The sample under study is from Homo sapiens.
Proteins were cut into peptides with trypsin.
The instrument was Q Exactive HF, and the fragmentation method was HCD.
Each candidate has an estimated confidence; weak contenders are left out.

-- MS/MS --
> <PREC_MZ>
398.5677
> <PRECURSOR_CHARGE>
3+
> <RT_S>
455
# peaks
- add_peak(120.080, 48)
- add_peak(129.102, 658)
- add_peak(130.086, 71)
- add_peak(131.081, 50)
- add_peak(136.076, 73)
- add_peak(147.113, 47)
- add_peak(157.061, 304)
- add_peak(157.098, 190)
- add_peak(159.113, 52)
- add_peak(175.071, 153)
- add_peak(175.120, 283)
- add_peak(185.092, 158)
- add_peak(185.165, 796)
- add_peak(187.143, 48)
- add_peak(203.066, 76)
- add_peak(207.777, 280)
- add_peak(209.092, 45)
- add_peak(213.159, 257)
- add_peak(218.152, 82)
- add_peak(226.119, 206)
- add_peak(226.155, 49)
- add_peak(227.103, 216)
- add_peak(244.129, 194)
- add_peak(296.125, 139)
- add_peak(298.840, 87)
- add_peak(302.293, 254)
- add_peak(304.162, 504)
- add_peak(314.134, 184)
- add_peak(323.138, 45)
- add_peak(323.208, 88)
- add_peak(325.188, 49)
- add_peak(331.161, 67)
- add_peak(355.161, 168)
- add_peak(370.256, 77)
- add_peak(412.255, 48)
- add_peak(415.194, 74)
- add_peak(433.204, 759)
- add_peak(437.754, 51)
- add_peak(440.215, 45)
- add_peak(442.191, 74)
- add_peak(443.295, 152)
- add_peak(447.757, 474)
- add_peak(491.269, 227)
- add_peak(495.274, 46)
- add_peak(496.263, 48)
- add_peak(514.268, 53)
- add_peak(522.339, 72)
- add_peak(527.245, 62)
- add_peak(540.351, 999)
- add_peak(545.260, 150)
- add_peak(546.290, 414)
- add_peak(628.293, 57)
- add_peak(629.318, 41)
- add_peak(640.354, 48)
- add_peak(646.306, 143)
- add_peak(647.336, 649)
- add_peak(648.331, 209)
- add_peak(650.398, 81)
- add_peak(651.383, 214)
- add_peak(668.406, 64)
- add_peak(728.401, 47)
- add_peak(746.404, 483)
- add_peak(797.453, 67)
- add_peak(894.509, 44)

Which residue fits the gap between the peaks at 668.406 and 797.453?
For a gap of 129.047, the match is glutamate (E), with residue mass 129.043.

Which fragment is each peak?
ion	m/z
y1	147.113
y2	218.152
y4	443.295
y5	540.351
y6	668.406
y7	797.453
y8	894.509
y8(2+)	447.757
y8(3+)	298.840
y9(2+)	491.269
b2	213.159
y1-H2O	129.102
y1-NH3	130.086
y6-NH3	651.383
a2	185.165
internal-SPE-H2O	296.125
internal-SPE	314.134
internal-PPK	323.208
internal-PEQ	355.161
internal-SPEQ	442.191

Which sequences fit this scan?
* LVSPEQPPKAK (very strong)
Likely interfering peptide: SDDKVTLEER, 3+, precursor 397.87. Ions: y1 175.120, b2 203.066, y2 304.162, y3 433.204, b5 545.260, y4 546.290, b6 646.306, y5 647.336, y6 746.404